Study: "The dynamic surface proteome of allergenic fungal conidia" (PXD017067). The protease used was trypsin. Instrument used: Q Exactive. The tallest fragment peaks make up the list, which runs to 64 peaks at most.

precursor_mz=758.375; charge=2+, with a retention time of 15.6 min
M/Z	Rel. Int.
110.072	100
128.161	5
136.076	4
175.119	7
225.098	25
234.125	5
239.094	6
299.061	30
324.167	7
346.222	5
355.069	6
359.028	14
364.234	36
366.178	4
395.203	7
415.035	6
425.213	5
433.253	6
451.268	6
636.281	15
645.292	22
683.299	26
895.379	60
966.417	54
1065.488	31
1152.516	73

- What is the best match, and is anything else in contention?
  #1 LLHSVAPDEEYSR, 99%

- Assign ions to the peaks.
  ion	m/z
y1	175.119
y3	425.213
y5	683.299
y7	895.379
y8	966.417
y9	1065.488
y10	1152.516
y11^2	645.292
b3	364.234
b4	451.268
y11-H2O^2	636.281
b3-H2O	346.222
b4-H2O	433.253
HS internal	225.098
HSV internal	324.167
HSVA internal	395.203
immonium H	110.072
immonium Y	136.076

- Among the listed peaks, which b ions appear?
  b3 and b4.

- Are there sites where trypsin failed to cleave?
  There are none.

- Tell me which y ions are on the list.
  y1, y3, y5, y7, y8, y9, y10 and y11.